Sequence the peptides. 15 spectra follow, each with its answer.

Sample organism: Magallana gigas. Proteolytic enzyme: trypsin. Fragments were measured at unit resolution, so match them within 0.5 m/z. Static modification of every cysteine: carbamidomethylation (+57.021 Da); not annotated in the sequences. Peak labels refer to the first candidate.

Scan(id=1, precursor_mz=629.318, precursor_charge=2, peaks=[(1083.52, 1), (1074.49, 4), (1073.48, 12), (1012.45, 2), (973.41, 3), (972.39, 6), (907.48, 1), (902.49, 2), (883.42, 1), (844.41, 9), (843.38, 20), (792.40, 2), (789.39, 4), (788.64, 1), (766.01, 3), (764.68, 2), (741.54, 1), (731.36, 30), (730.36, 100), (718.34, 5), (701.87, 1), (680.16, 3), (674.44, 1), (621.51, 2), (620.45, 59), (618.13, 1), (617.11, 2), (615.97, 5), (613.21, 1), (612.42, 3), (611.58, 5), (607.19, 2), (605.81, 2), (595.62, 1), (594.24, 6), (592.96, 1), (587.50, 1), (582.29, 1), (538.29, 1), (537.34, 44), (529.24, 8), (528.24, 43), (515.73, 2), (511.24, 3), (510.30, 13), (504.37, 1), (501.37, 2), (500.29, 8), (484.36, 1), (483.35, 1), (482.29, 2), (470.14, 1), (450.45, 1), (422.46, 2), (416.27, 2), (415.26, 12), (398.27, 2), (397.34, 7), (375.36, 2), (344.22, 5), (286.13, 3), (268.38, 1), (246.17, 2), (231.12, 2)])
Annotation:
730.36: y6+
843.38: y7+ +L
972.39: y8+ +E
1073.48: y9+ +T
537.34: y9++
286.13: b3+ +AIT
415.26: b4+ +E
528.24: b5+ +L
510.30: b5-H2O+
500.29: a5+
620.45: precursor-H2O++
416.27: b4+ iso1
511.24: b5-H2O+ iso1
529.24: b5+ iso1
731.36: y6+ iso1
844.41: y7+ iso1
973.41: y8+ iso1
1074.49: y9+ iso1
Rank 1: AITELPEEEAR (99%)
Cleavages seen: 4 of 10

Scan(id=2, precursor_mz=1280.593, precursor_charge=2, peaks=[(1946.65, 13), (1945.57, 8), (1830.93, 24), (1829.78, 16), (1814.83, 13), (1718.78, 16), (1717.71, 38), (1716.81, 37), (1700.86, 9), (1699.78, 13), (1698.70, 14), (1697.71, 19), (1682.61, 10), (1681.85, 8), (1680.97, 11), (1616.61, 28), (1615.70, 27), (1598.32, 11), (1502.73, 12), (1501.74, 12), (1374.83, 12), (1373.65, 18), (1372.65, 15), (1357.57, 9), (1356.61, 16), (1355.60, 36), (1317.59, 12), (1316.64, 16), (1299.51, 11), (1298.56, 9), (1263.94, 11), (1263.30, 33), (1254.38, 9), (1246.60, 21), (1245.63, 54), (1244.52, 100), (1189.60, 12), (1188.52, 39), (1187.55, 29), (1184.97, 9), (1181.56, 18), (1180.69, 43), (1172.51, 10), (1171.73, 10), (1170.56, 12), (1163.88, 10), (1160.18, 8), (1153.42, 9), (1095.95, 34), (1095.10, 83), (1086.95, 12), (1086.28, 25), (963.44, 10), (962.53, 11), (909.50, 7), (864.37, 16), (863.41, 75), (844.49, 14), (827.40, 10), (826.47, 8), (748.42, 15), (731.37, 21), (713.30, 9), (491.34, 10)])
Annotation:
491.34: y4+
748.42: y6+ +QE
863.41: y7+ +D
962.53: y8+ +V
1187.55: y10+ +PQ
1244.52: y11+ +G
1372.65: y12+ +Q
1501.74: y13+ +E
1615.70: y14+ +N
1716.81: y15+ +T
1829.78: y16+ +L
1095.10: y19++ +PFD
1180.69: y21++ +GN
731.37: b7+
844.49: b8+ +L
1188.52: b11+ +TNE
1316.64: b12+ +Q
1373.65: b13+ +G
1697.71: b16+ +PQV
713.30: b7-H2O+
826.47: b8-H2O+
827.40: b8-NH3+
1298.56: b12-H2O+
1299.51: b12-NH3+
1170.56: b11-H2O+ or y10-NH3+
1355.60: b13-H2O+ or y12-NH3+
864.37: y7+ iso1
1189.60: b11+ iso1
1245.63: y11+ iso1
1317.59: b12+ iso1
1374.83: b13+ iso1
1502.73: y13+ iso1
1616.61: y14+ iso1
1698.70: b16+ iso1
1717.71: y15+ iso1
Rank 1: TVGNPFDLTNEQGPQVDQEQTDK (99%)
Cleavages seen: 13 of 22

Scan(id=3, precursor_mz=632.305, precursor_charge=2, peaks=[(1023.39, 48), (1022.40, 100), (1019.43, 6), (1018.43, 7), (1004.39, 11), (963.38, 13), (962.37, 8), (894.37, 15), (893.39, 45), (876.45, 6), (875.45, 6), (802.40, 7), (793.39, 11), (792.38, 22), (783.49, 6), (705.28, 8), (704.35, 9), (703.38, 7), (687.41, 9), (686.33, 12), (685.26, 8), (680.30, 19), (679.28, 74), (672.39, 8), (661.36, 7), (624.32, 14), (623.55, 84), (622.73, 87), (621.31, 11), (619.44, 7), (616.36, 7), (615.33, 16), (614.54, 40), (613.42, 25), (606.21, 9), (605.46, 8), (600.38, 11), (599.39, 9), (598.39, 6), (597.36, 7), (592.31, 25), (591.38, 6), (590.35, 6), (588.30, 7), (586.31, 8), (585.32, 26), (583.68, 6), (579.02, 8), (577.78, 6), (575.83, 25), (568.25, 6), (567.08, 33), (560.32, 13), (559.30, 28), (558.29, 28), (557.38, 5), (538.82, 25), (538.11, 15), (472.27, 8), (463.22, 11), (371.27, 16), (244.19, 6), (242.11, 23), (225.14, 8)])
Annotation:
463.22: y4+
592.31: y5+ +E
679.28: y6+ +S
792.38: y7+ +L
893.39: y8+ +T
1022.40: y9+ +E
575.83: y10++ +Q
242.11: b2+ +IQ
371.27: b3+ +E
472.27: b4+ +T
585.32: b5+ +L
672.39: b6+ +S
661.36: y6-H2O+
875.45: y8-H2O+
876.45: y8-NH3+
225.14: b2-NH3+
783.49: b7-H2O+
557.38: a5+
586.31: b5+ iso1
680.30: y6+ iso1
793.39: y7+ iso1
894.37: y8+ iso1
1023.39: y9+ iso1
Rank 1: IQETLSEDNSK (99%)
Cleavages seen: 7 of 10 | Taxon: Magallana gigas

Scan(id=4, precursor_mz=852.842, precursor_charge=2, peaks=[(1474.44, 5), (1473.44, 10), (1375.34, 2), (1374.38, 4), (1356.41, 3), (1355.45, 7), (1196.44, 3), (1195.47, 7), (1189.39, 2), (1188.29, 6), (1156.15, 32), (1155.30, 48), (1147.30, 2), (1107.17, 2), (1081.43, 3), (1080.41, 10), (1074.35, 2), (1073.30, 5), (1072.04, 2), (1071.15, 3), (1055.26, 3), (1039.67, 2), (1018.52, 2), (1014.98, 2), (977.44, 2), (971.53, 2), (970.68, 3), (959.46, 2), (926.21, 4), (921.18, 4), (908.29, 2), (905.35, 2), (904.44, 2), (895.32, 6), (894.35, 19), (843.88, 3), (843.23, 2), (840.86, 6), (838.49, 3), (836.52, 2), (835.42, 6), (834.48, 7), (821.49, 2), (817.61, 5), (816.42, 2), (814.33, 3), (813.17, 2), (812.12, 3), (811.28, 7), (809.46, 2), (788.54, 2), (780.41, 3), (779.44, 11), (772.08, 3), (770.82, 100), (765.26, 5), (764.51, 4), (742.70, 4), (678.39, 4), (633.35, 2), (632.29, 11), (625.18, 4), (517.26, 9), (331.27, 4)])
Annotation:
331.27: y3+ +VGR
517.26: y4+ +W
632.29: y5+ +D
779.44: y6+ +F
894.35: y7+ +D
1080.41: y8+ +W
1195.47: y9+ +D
1355.45: y10+ +C
678.39: y10++
742.70: y11++ +E
625.18: b5+
811.28: b6+ +W
926.21: b7+ +D
1073.30: b8+ +F
1188.29: b9+ +D
1374.38: b10+ +W
1473.44: b11+ +V
908.29: b7-H2O+
1055.26: b8-H2O+
843.88: precursor-H2O++
633.35: y5+ iso1
780.41: y6+ iso1
812.12: b6+ iso1
895.32: y7+ iso1
1074.35: b8+ iso1
1081.43: y8+ iso1
1189.39: b9+ iso1
1196.44: y9+ iso1
1375.34: b10+ iso1
1474.44: b11+ iso1
Rank 1: GYECDWDFDWVGR (99%)
Cleavages seen: 10 of 12

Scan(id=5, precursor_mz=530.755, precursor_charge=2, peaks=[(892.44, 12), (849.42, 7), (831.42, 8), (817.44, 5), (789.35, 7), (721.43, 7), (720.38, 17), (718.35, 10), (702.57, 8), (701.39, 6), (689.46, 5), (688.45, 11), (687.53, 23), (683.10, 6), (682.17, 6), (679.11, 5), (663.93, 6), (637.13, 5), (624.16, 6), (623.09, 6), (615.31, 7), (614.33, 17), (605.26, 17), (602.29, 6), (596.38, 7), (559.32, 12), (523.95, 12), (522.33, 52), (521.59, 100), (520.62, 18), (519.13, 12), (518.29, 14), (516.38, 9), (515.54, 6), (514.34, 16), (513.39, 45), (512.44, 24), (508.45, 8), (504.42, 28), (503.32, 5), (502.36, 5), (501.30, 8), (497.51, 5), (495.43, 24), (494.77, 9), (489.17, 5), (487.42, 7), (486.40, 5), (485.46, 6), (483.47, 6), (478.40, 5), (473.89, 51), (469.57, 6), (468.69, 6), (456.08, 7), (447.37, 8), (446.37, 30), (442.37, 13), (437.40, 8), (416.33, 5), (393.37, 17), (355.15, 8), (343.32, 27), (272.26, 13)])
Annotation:
272.26: y2+ +PR
343.32: y3+ +A
442.37: y4+ +V
605.26: y5+ +Y
720.38: y6+ +D
849.42: y7+ +E
473.89: y8++ +P
718.35: b6+
789.35: b7+ +A
831.42: y7-H2O+
602.29: b5-NH3+
701.39: b6-NH3+
521.59: precursor-H2O++
721.43: y6+ iso1
Rank 1: NPEDYVAPR (99%)
Cleavages seen: 7 of 8 | Taxon: Magallana gigas

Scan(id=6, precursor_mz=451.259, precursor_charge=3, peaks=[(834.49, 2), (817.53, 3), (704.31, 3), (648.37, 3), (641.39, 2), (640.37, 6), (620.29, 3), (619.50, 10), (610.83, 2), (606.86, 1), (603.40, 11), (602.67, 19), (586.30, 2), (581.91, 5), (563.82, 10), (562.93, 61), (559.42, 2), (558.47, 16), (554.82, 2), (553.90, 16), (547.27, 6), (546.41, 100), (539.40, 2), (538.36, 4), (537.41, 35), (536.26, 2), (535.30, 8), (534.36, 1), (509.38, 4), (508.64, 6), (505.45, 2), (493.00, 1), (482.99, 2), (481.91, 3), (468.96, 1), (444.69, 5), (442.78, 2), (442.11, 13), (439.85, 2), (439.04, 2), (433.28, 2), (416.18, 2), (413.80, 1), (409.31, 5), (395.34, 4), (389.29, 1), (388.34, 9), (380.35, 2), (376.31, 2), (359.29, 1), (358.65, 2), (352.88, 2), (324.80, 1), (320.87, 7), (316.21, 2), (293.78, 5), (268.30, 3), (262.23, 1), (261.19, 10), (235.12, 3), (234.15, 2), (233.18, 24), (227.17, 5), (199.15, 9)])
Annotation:
388.34: y3+ +LQK
535.30: y4+ +F
648.37: y5+ +L
834.49: y7+ +GE
481.91: y8++ +K
546.41: y9++ +E
602.67: y10++ +I
261.19: b2+ +FI
704.31: b6+
352.88: b6++
817.53: b7+ +L
537.41: y9-H2O++
233.18: a2+
389.29: y3+ iso1
536.26: y4+ iso1
Rank 1: FIEKGELFLQK (99%)
Cleavages seen: 7 of 10

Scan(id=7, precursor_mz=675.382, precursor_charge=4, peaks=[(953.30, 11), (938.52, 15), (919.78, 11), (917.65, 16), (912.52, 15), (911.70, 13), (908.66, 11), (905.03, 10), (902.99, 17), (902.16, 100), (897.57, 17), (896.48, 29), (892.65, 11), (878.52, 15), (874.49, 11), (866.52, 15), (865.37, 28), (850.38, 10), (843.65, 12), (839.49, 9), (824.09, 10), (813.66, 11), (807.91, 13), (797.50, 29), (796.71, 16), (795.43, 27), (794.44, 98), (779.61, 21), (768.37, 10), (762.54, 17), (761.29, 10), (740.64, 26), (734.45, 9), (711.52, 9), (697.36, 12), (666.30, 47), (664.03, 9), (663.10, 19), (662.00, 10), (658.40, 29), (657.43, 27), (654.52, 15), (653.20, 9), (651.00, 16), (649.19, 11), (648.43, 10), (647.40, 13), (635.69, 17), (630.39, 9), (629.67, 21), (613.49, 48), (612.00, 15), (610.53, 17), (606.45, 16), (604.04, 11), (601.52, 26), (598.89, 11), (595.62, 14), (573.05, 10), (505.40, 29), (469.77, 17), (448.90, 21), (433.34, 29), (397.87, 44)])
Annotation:
697.36: y6+
794.44: y7+ +P
397.87: y7++
865.37: y8+ +A
740.64: y14++
902.16: y17++ +PIL
797.50: b7+
896.48: b8+ +V
917.65: b17++
953.30: b18++ +A
666.30: b6-H2O+
878.52: b8-H2O+
795.43: y7+ iso1
866.52: y8+ iso1
897.57: b8+ iso1
Rank 1: ELLQLSIVPILNTNDAVAPPPQIDK (90%)
Cleavages seen: 6 of 24

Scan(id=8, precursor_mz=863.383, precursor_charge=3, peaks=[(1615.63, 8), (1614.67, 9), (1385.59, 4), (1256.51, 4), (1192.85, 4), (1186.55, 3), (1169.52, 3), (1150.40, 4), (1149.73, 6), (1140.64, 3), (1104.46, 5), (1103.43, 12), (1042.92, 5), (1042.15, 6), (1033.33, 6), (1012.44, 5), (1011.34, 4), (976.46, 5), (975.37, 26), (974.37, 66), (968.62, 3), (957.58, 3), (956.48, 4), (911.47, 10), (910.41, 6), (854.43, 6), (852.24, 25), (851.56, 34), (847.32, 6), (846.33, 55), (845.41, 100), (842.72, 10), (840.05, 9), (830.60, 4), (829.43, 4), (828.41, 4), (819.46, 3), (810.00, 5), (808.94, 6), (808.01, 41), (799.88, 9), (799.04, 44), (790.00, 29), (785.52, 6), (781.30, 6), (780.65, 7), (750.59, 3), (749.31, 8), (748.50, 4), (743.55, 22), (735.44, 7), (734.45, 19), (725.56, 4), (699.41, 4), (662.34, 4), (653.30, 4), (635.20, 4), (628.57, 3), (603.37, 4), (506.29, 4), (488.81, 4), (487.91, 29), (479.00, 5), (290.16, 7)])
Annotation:
749.31: y7+
974.37: y9+ +PQ
487.91: y9++
1103.43: y10+ +E
840.05: y16++
653.30: b6+
781.30: b7+ +Q
910.41: b8+ +E
1011.34: b9+ +T
1169.52: b11+ +GT
1256.51: b12+ +S
743.55: b14++ +QT
1614.67: b15+ +E
808.01: b15++
1042.15: b19++
1149.73: b21++ +NT
956.48: y9-H2O+
1186.55: y11-H2O+
734.45: b14-H2O++
799.04: b15-H2O++
911.47: b17-H2O++
975.37: y9+ iso1
1104.46: y10+ iso1
1615.63: b15+ iso1
Rank 1: HEVDTAQETGTSQTEPQNENTSGK (99%)
Cleavages seen: 11 of 23

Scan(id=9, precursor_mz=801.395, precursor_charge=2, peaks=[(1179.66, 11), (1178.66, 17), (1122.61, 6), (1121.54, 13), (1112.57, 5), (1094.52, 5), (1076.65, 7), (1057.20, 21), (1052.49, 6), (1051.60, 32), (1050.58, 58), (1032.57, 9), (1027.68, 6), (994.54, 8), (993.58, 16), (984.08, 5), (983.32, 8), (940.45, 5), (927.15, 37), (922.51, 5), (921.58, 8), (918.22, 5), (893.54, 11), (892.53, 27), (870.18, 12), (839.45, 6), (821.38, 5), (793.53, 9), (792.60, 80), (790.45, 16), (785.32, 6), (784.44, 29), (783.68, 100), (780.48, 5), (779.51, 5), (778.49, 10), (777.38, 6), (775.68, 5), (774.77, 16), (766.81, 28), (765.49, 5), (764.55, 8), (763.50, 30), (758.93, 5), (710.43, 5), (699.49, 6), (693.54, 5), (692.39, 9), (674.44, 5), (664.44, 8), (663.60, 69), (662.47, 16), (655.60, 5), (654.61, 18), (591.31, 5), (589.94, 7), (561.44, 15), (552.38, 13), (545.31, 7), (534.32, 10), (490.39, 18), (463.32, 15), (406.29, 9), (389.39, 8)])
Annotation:
389.39: y3+ +TLR
490.39: y4+ +T
561.44: y5+ +A
662.47: y6+ +T
763.50: y7+ +T
892.53: y8+ +E
993.58: y9+ +T
1050.58: y10+ +G
1121.54: y11+ +A
1178.66: y12+ +G
589.94: y12++
663.60: y13++ +F
552.38: b5+
710.43: b7+ +GT
839.45: b8+ +E
940.45: b9+ +T
1112.57: b11+ +TA
1032.57: y10-H2O+
406.29: b3-H2O+
463.32: b4-H2O+
534.32: b5-H2O+
591.31: b6-H2O+
692.39: b7-H2O+
821.38: b8-H2O+
1094.52: b11-H2O+
792.60: precursor-H2O++
693.54: b7-H2O+ iso1
764.55: y7+ iso1
893.54: y8+ iso1
994.54: y9+ iso1
1051.60: y10+ iso1
1122.61: y11+ iso1
1179.66: y12+ iso1
Rank 1: EFFGAGTETTATTLR (99%)
Cleavages seen: 11 of 14

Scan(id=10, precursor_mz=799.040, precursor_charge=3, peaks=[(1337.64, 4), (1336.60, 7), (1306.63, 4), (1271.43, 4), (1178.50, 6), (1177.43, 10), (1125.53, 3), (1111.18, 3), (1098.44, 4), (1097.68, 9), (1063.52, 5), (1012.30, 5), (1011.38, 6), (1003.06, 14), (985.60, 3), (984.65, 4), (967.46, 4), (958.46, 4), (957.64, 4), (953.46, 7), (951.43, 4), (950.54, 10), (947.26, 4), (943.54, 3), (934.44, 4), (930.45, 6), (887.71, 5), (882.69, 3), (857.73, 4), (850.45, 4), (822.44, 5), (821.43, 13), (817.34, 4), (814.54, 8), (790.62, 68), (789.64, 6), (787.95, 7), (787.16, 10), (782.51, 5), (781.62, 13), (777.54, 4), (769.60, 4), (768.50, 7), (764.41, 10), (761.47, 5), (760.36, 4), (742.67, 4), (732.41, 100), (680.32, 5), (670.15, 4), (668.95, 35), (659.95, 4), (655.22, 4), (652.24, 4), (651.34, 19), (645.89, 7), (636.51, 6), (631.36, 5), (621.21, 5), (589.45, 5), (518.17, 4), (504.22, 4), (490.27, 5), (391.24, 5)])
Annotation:
391.24: y3+ +DTR
490.27: y4+ +V
621.21: y5+ +M
655.22: b7+
1271.43: b13+
814.54: b16++ +INE
953.46: b18++ +FM
1003.06: b19++ +V
Rank 1: VAGEGLQNGMANEINEFMVDTR (90%)
Cleavages seen: 6 of 21

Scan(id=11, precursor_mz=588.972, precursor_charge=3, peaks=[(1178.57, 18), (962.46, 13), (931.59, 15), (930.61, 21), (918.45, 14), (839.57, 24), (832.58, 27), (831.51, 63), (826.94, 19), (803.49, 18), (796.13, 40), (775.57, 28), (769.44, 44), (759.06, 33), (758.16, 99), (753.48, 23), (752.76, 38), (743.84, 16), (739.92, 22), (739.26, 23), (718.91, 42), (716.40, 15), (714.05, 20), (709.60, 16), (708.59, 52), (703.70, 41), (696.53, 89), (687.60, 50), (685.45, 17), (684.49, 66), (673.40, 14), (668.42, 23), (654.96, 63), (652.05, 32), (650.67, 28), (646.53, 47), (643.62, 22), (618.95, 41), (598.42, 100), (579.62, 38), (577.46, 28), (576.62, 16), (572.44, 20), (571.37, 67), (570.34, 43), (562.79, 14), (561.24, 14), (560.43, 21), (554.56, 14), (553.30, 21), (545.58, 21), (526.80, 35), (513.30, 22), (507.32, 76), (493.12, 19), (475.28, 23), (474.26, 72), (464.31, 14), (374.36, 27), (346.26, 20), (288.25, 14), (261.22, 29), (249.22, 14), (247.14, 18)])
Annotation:
288.25: y2+ +LR
474.26: y3+ +W
716.40: y5+ +EL
803.49: y6+ +S
696.53: y12++
752.76: y13++ +I
261.22: b2+ +LF
374.36: b3+ +I
831.51: b8+
962.46: b9+ +M
1178.57: b11+ +SE
646.53: b12++ +L
739.26: b13++ +W
796.13: b14++ +L
346.26: a3+
475.28: y3+ iso1
832.58: b8+ iso1
Rank 1: LFIPSSEGMSELWLR (99%)
Cleavages seen: 9 of 14 | Taxon: Magallana gigas

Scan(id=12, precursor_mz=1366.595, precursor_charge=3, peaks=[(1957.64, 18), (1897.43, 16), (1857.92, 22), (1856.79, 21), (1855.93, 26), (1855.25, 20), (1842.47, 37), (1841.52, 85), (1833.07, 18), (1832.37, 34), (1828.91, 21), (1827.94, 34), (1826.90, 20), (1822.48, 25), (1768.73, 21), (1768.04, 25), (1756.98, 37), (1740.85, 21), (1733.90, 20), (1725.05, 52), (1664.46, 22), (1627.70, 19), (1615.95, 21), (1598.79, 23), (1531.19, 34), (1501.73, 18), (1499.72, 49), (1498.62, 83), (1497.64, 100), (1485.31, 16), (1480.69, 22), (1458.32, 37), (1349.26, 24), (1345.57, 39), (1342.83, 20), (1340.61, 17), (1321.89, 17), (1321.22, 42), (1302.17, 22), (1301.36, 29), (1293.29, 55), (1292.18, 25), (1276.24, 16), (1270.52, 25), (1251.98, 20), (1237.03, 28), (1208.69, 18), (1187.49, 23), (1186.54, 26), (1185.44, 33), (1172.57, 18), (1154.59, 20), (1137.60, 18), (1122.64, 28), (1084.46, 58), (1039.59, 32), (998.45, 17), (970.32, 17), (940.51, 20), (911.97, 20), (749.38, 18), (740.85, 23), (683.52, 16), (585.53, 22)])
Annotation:
749.38: y7+
1084.46: y10+ +SM[Oxidation]T
1185.44: y11+ +T
1497.64: y14+ +PSQ
1740.85: y16+ +NE
1756.98: y33++
940.51: b8+
1039.59: b9+ +V
1154.59: b10+ +D
1826.90: b17+
1237.03: b23++
1301.36: b24++ +E
1480.69: y14-NH3+
1137.60: b10-NH3+
1292.18: b24-H2O++
1615.95: b30-H2O++
1340.61: b25-H2O++ or a12+
1186.54: y11+ iso1
1498.62: y14+ iso1
Rank 1: KVEVEPEEVDDVDNSAASDLTDNEPSQTSM[Oxidation]TDSEPSSK (90%)
Cleavages seen: 11 of 37

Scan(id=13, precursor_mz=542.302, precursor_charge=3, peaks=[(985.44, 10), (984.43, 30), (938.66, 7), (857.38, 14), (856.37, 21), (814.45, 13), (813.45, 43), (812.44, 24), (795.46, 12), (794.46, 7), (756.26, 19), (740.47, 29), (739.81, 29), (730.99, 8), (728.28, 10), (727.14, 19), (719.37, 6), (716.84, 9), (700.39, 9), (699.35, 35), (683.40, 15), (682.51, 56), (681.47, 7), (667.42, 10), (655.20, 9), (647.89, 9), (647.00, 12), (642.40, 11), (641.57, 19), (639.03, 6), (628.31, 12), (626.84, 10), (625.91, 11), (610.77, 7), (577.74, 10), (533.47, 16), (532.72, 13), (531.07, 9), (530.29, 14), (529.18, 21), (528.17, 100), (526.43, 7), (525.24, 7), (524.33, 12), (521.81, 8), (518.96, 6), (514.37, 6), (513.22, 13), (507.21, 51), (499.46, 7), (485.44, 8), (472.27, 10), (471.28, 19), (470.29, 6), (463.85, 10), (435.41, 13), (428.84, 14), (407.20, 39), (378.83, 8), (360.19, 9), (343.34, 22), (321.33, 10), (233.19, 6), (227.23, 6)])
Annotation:
343.34: y3+ +PVK
471.28: y4+ +Q
528.17: y5+ +G
641.57: y6+ +I
321.33: y6++
756.26: y7+ +D
378.83: y7++
813.45: y8+ +G
463.85: y9++ +I
499.46: y10++ +A
727.14: y14++
513.22: b5+
628.31: b6+ +D
699.35: b7+ +A
812.44: b8+ +I
435.41: b9++ +G
984.43: b10+ +D
577.74: b12++ +IG
739.81: b15++ +QPV
794.46: b8-H2O+
730.99: b15-H2O++
407.20: y8++ or b8++
514.37: b5+ iso1
529.18: y5+ iso1
700.39: b7+ iso1
814.45: y8+ iso1
985.44: b10+ iso1
Rank 1: ATLNLDAIGDIGQPVK (99%)
Cleavages seen: 11 of 15

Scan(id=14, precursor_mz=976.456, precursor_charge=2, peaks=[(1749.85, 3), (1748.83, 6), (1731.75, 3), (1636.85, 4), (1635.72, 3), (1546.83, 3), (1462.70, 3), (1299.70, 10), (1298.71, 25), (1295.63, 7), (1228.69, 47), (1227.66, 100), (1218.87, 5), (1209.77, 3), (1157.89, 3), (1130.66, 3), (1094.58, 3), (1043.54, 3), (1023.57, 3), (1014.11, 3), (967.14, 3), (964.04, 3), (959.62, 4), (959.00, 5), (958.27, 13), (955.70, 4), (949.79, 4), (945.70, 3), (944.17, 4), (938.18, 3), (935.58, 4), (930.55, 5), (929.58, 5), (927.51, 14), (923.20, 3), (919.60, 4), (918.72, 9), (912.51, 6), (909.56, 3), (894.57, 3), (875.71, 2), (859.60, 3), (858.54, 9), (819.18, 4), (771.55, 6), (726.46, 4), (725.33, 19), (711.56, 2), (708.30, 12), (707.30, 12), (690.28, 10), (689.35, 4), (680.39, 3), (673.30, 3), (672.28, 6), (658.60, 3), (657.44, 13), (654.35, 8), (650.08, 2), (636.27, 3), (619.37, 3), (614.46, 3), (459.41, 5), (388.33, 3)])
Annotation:
388.33: y4+
459.41: y5+ +A
657.44: y7+ +PT
771.55: y8+ +N
858.54: y9+ +S
929.58: y10+ +A
1043.54: y11+ +N
1130.66: y12+ +S
1227.66: y13+ +P
614.46: y13++
1298.71: y14+ +A
650.08: y14++
654.35: b6+
725.33: b7+ +A
909.56: b9+ +PS
1023.57: b10+ +N
1094.58: b11+ +A
1295.63: b13+ +SN
1635.72: b17+
1748.83: b18+ +I
912.51: y10-NH3+
1209.77: y13-H2O+
636.27: b6-H2O+
707.30: b7-H2O+
1546.83: b16-H2O+
658.60: y7+ iso1
726.46: b7+ iso1
859.60: y9+ iso1
1228.69: y13+ iso1
1299.70: y14+ iso1
1636.85: b17+ iso1
Rank 1: DSSSNYAPSNASNPTAAIGK (99%)
Cleavages seen: 12 of 19

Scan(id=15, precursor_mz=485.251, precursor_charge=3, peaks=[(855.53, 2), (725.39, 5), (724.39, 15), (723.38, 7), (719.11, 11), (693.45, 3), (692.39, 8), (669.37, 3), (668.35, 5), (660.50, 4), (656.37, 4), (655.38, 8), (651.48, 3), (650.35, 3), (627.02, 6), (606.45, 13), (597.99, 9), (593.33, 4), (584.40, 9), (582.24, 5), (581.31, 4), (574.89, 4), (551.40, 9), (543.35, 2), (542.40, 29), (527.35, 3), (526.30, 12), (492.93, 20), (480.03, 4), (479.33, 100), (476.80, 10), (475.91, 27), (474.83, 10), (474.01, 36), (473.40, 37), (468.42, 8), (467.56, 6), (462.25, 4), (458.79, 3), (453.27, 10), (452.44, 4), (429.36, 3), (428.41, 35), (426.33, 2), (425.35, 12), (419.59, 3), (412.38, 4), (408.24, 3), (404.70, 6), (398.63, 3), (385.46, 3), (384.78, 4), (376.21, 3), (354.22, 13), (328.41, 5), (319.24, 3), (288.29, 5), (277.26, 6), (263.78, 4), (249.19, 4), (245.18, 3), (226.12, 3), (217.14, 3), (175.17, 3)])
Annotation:
175.17: y1+ +R
288.29: y2+ +L
425.35: y3+ +H
526.30: y4+ +T
655.38: y5+ +E
384.78: y6++ +L
855.53: y7+ +S
428.41: y7++
492.93: y8++ +E
542.40: y9++ +V
606.45: y10++ +Q
226.12: b2-NH3+
354.22: b3-NH3+
453.27: b4-NH3+
581.31: b5-H2O+
479.33: precursor-H2O+++
426.33: y3+ iso1
527.35: y4+ iso1
656.37: y5+ iso1
Rank 1: QNQVESLETHLR (99%)
Cleavages seen: 10 of 11